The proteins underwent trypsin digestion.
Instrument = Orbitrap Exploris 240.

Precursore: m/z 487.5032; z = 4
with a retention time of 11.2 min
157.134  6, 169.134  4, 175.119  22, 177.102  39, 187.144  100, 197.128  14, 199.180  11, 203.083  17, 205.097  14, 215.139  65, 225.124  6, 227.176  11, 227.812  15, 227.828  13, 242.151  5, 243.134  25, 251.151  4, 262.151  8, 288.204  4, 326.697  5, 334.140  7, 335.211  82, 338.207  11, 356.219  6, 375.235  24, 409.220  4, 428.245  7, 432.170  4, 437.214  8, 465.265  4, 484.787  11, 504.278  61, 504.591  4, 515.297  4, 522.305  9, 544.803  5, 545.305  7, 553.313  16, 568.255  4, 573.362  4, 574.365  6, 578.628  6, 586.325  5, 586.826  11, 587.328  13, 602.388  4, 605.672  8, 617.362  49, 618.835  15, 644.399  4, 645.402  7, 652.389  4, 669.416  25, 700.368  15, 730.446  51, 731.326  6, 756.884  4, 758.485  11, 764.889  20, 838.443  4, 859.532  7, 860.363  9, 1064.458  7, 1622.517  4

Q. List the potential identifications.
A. TIGFEYMHIADPLQRR
Posterior probability: 99%

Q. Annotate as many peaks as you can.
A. y1+ at 175.119 | y5+ at 669.416 | y5++ at 335.211 | y6+++ at 262.151 | y7++ at 428.245 | y8++ at 484.787 | y9++ at 553.313 | y10++ at 618.835 | y11++ at 700.368 | y12++ at 764.889 | b2+ at 215.139 | y5-NH3+ at 652.389 | y5-NH3++ at 326.697 | y9-NH3++ at 544.803 | b2-H2O+ at 197.128 | a2+ at 187.144 | int. GF-CO at 177.102 | int. GF at 205.097 | int. LQ at 242.151 | int. HI at 251.151 | int. GFE at 334.140 | int. YMH at 432.170 | int. HIAD at 437.214

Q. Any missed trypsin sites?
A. After R15; 1 in total.

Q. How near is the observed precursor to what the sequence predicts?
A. The deviation from the calculated m/z of 487.5031 is +0.2 ppm.

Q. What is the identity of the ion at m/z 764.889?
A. It is y12++ at m/z 764.889: the last 12 residues (EYMHIADPLQRR), charge 2+.

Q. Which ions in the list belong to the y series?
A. y1, y5, y6, y7, y8, y9, y10, y11 and y12.